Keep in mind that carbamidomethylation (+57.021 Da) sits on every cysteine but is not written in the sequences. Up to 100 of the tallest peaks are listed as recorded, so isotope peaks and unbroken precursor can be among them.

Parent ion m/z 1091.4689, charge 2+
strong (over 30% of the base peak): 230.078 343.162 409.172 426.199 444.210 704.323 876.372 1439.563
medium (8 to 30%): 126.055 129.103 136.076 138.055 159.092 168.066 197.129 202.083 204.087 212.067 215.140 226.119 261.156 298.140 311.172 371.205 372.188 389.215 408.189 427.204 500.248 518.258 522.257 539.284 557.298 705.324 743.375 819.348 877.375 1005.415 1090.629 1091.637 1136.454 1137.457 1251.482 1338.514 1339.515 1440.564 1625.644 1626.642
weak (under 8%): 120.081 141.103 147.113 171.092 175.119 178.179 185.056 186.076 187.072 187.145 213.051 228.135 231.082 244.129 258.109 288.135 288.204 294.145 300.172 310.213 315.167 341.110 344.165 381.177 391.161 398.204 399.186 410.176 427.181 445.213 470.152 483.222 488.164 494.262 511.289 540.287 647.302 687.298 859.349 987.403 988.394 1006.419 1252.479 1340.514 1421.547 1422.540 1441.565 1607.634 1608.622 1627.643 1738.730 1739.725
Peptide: DNLTLWTSDMQ(deam)GDGEEQNK (0.99)
Modifications: deamidation on Q11
Theoretical neutral mass: 2180.9168 Da
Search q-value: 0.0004
Observed mass: 2180.923 Da
Residues whose order the peaks leave open: D1-N2
Peak identities:
b2	230.078
b4-H2O	426.199
y6	704.323
y8	876.372
y13	1439.563
b4	444.210
b3	343.162
y12	1338.514
y14	1625.644
y10	1136.454
b5-H2O	539.284
y1-H2O	129.103
imm(W)	159.092
y4	518.258
y13 isotope	1440.564
y2	261.156
y3-NH3	372.188
y14 isotope	1626.642
y9	1005.415
int(LT)	215.140
y6 isotope	705.324
y8 isotope	877.375
y11	1251.482
y12 isotope	1339.515
y3	389.215
y7	819.348
y3-H2O	371.205
b2-H2O	212.067
y10 isotope	1137.457
b4-H2O isotope	427.204
y4-H2O	500.248
int(LT-H2O)	197.129
b6	743.375
a2	202.083
b5	557.298
int(LT-CO)	187.145
y9-H2O	987.403
y13 2nd isotope	1441.565
y14 2nd isotope	1627.643
y1	147.113
b4-NH3	427.181
b2-NH3	213.051
y13-H2O	1421.547
a3	315.167
y5	647.302
int(Q(deam)G)	187.072
y13-H2O isotope	1422.540
y15	1738.730
y14-H2O	1607.634
int(LW)	300.172
y9 isotope	1006.419
y8-NH3	859.349
y6-NH3	687.298
b2 isotope	231.082
y11 isotope	1252.479
b5-H2O isotope	540.287
y12 2nd isotope	1340.514
b3 isotope	344.165
b4 isotope	445.213
int(NL)	228.135
int(WT)	288.135
int(EQ)	258.109
y2-NH3	244.129
y15 isotope	1739.725

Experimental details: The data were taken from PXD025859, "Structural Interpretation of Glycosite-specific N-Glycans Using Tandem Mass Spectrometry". Recorded for this sample: organism: Mus musculus; material: brain; treatment: hexosaminidase. enzyme=trypsin. Spectra were recorded on Orbitrap Fusion Lumos using HCD fragmentation.